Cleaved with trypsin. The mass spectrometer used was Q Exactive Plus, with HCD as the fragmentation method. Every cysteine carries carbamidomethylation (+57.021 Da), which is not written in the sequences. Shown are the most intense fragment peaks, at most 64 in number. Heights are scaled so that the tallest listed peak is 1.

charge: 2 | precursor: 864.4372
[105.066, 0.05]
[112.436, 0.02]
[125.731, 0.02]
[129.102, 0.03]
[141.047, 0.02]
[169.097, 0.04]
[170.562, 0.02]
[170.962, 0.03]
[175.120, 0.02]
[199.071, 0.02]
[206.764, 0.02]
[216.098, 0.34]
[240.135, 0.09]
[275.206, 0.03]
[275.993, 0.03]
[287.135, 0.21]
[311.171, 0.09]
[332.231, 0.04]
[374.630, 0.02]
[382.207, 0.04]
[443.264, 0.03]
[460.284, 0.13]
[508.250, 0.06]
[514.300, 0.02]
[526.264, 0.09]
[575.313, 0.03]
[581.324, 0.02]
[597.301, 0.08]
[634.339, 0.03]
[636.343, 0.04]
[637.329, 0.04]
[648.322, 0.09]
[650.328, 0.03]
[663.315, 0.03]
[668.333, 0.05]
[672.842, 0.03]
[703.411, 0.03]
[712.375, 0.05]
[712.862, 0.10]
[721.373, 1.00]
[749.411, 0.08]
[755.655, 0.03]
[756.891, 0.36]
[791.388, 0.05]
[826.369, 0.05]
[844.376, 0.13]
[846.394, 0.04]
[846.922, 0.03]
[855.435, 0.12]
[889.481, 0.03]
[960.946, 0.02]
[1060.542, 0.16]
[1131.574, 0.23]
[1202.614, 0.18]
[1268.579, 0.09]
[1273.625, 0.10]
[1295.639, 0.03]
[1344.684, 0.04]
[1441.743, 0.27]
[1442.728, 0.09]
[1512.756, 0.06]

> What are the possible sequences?
1) SQAPAAAAGNGEKDQGKK: 0.99

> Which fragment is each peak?
y1-H2O+: 129.102
int. AP: 169.097
b2-NH3+: 199.071
b2+: 216.098
int. APA: 240.135
y2+: 275.206
b3+: 287.135
int. APAA: 311.171
y3+: 332.231
int. PAAAA: 382.207
y4-NH3+: 443.264
y4+: 460.284
b6-H2O+: 508.250
b6+: 526.264
y5+: 575.313
b7+: 597.301
y13++: 637.329
b8-H2O+: 650.328
b8+: 668.333
y14++: 672.842
y6+: 703.411
y15-H2O++: 712.375
y15-NH3++: 712.862
y15++: 721.373
y16++: 756.891
b17++: 791.388
prec-H2O++: 855.435
y8+: 889.481
y10+: 1060.542
y11+: 1131.574
y12+: 1202.614
b14+: 1268.579
y13+: 1273.625
y14+: 1344.684
y15+: 1441.743
y16+: 1512.756

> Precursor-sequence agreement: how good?
With a calculated m/z of 864.4372, the error comes to 0.0 ppm.